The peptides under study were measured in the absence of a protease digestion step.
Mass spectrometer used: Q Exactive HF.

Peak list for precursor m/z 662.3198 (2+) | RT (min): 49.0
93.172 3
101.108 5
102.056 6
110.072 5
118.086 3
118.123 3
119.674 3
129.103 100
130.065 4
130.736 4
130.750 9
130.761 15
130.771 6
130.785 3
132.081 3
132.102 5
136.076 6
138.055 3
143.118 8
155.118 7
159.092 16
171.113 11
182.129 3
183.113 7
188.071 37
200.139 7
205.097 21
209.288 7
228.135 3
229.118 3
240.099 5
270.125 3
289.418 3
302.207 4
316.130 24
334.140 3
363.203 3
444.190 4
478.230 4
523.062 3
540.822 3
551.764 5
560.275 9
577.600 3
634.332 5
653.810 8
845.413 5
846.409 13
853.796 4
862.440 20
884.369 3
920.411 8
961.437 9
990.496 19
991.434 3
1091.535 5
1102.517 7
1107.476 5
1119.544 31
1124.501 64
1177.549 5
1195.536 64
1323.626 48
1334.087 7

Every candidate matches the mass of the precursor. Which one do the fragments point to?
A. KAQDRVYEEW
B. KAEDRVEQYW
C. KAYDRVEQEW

The answer is KAYDRVEQEW, option C. Count of matched b and y ions: 8 for A, 6 for B and 14 for C.

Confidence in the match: near certain
Annotated peaks: 101.108 is a(1) | 102.056 is imm E | 136.076 is imm Y | 159.092 is imm W | 182.129 is b(2)-H2O | 183.113 is b(2)-NH3 | 200.139 is b(2) | 205.097 is y(1) | 229.118 is internal VE | 316.130 is y(2)-H2O | 334.140 is y(2) | 363.203 is b(3) | 444.190 is y(3)-H2O | 478.230 is b(4) | 551.764 is b(9)-NH3^2 | 560.275 is b(9)^2 | 634.332 is b(5) | 653.810 is parent-NH3^2 | 845.413 is b(7)-NH3 | 846.409 is y(6) | 862.440 is b(7) | 961.437 is y(7) | 990.496 is b(8) | 1102.517 is b(9)-NH3 | 1107.476 is y(8)-NH3 | 1119.544 is b(9) | 1124.501 is y(8) | 1195.536 is y(9) | 1323.626 is parent